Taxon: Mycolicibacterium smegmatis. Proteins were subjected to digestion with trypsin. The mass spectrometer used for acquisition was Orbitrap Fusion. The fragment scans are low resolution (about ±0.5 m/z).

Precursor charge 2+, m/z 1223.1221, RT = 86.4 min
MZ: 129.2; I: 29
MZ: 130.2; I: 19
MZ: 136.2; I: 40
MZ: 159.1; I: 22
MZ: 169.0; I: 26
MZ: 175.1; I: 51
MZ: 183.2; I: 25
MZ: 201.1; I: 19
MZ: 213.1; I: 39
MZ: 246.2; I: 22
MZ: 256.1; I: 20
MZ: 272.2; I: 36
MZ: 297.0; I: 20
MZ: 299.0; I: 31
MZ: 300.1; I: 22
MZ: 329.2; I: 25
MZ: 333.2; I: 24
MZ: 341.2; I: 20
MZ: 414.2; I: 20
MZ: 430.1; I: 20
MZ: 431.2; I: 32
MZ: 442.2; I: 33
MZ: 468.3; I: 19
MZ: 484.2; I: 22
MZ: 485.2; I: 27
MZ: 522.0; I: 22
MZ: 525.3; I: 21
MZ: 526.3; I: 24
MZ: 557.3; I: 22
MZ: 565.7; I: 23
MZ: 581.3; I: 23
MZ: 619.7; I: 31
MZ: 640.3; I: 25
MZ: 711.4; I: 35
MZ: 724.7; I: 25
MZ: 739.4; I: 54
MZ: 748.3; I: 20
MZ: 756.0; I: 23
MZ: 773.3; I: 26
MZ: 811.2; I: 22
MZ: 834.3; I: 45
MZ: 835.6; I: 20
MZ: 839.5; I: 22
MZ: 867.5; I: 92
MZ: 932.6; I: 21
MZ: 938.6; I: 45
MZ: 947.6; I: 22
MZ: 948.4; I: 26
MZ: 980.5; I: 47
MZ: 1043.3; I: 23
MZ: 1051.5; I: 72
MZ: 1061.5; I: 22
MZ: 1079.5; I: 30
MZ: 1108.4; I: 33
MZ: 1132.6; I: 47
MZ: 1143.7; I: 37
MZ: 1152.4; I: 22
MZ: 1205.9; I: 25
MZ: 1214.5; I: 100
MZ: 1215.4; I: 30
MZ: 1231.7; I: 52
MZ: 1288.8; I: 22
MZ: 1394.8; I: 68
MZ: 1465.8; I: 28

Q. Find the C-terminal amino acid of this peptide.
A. That is arginine (R).

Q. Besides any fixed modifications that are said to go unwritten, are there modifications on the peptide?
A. Modifications to report: none.

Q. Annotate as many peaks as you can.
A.
175.1 → y1 +R
246.2 → y2 +A
333.2 → y3 +S
834.3 → y8
947.6 → y9 +L
1132.6 → y11 +NA
1231.7 → y12 +V
1394.8 → y13 +Y
1465.8 → y14 +A
272.2 → b3 +AAE
739.4 → b8
867.5 → b9 +Q
980.5 → b10 +L
1051.5 → b11 +A
1043.3 → y20-H2O++
136.2 → immonium Y

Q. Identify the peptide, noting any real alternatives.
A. AAEAGSDHQLAYVNALTTSVLSAR (0.99)

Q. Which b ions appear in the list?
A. b3, b8, b9, b10 and b11.